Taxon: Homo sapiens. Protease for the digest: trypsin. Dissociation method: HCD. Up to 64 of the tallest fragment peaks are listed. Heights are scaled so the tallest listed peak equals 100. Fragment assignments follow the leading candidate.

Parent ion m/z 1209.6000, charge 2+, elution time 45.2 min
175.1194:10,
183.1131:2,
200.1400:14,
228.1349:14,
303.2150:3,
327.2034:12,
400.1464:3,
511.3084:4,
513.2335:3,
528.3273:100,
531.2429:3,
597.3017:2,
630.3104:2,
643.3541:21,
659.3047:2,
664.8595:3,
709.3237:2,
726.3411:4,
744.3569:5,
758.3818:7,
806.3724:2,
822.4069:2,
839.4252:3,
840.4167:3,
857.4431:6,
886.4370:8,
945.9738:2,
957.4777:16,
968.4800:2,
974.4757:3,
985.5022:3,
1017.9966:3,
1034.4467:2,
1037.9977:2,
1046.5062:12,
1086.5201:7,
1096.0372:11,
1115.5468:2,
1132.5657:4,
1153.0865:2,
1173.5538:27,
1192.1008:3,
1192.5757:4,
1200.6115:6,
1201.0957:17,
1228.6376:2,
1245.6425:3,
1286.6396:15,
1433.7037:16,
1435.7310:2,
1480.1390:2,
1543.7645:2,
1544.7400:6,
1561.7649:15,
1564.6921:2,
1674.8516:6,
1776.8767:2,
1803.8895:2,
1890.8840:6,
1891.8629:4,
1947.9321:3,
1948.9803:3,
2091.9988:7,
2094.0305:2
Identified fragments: y1 +R (175.1194), y2 +K (303.2150), y4 +PQ (528.3273), y5 +D (643.3541), y6 +D (758.3818), y7 +Q (886.4370), y8 +A (957.4777), y9 +E (1086.5201), y10 +S (1173.5538), y11 +L (1286.6396), y12 +F (1433.7037), y13 +Q (1561.7649), y14 +I (1674.8516), y15 +E (1803.8895), y16^2 +S (945.9738), y17 +G (1947.9321), y17^2 (974.4757), y18^2 +S (1017.9966), y19 +G (2091.9988), y19^2 (1046.5062), y20^2 +V (1096.0372), b2 +NL (228.1349), b3 +V (327.2034), b8 (744.3569), b9 +I (857.4431), b10 +Q (985.5022), b11 +F (1132.5657), b12 +L (1245.6425), b18 (1890.8840), y13-H2O (1543.7645), y13-NH3 (1544.7400), y19-NH3^2 (1037.9977), b7-H2O (597.3017), b8-H2O (726.3411), b9-H2O (839.4252), b9-NH3 (840.4167), b10-NH3 (968.4800), b11-NH3 (1115.5468), a2 (200.1400), precursor-NH3^2 (1201.0957)
Ranked matches:
- NLVGSGSEIQFLSEAQDDPQKR (confidence 0.99)
Mods: none
Precursor mass error: +1.3 ppm
Share of listed intensity explained: 87%
Residues whose order the peaks leave open: N1-L2, P19-Q20